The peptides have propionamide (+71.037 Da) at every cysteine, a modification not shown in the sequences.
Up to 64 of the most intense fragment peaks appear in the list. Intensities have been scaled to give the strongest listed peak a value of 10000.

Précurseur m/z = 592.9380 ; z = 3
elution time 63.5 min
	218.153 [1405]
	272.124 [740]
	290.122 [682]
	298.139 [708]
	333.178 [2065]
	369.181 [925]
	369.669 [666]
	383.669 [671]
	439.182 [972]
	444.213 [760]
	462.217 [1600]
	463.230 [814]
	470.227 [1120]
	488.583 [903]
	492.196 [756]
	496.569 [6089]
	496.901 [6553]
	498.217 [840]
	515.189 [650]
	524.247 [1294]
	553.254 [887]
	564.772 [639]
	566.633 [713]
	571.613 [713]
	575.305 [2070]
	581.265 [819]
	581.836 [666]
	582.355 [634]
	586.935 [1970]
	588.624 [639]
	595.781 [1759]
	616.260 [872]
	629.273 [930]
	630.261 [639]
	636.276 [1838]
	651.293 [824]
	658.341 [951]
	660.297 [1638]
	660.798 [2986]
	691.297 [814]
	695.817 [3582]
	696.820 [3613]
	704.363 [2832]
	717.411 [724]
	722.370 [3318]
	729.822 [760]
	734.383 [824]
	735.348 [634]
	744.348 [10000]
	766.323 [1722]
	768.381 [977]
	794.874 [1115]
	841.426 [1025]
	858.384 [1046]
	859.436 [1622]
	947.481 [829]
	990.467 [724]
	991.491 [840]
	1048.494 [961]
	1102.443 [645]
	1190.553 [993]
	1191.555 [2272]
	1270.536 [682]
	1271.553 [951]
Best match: GMTPAEAEMHFLEN(deam)AK (almost certain, 99%)
Mods: deamidation on N14; Calculated mass: 1775.7859 Da; Backbone bonds with an ion: 12 of 15; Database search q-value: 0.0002; Source protein: Band 4.1-like protein 3 (EPB41L3, Q9Y2J2); Organism: Homo sapiens; Measured neutral mass: 1775.792 Da; Order not fixed by the main ion series: G1-M2, A7-E8, A15-K16
Fragment ions:
	218.153 [1405] = y2
	272.124 [740] = internal AEA
	290.122 [682] = b3
	298.139 [708] = internal PAE
	333.178 [2065] = y3
	369.181 [925] = internal PAEA
	369.669 [666] = n/a
	383.669 [671] = n/a
	439.182 [972] = n/a
	444.213 [760] = y4-H2O
	462.217 [1600] = y4
	463.230 [814] = n/a
	470.227 [1120] = n/a
	488.583 [903] = n/a
	492.196 [756] = n/a
	496.569 [6089] = y13(3+)
	496.901 [6553] = y13(3+)+i
	498.217 [840] = internal PAEAE
	515.189 [650] = n/a
	524.247 [1294] = n/a
	553.254 [887] = n/a
	564.772 [639] = n/a
	566.633 [713] = n/a
	571.613 [713] = n/a
	575.305 [2070] = y5
	581.265 [819] = n/a
	581.836 [666] = n/a
	582.355 [634] = n/a
	586.935 [1970] = p-H2O(3+)
	588.624 [639] = n/a
	595.781 [1759] = y10(2+)
	616.260 [872] = n/a
	629.273 [930] = n/a
	630.261 [639] = n/a
	636.276 [1838] = n/a
	651.293 [824] = y11-H2O(2+)
	658.341 [951] = n/a
	660.297 [1638] = y11(2+)
	660.798 [2986] = n/a
	691.297 [814] = n/a
	695.817 [3582] = y12(2+)
	696.820 [3613] = n/a
	704.363 [2832] = y6-H2O
	717.411 [724] = n/a
	722.370 [3318] = y6
	729.822 [760] = n/a
	734.383 [824] = n/a
	735.348 [634] = y13-H2O(2+)
	744.348 [10000] = y13(2+)
	766.323 [1722] = n/a
	768.381 [977] = n/a
	794.874 [1115] = y14(2+)
	841.426 [1025] = y7-H2O
	858.384 [1046] = n/a
	859.436 [1622] = y7
	947.481 [829] = n/a
	990.467 [724] = y8
	991.491 [840] = n/a
	1048.494 [961] = n/a
	1102.443 [645] = n/a
	1190.553 [993] = y10
	1191.555 [2272] = n/a
	1270.536 [682] = n/a
	1271.553 [951] = n/a

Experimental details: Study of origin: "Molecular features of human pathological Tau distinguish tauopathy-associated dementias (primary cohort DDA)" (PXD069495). The sample comes from Homo sapiens. Sample details: material: cerebral cortex; clinical group: Alzheimer disease; extract: sarkosyl-insoluble fraction. Enzyme used for proteolysis: trypsin. Mass spectrometer: timsTOF Pro.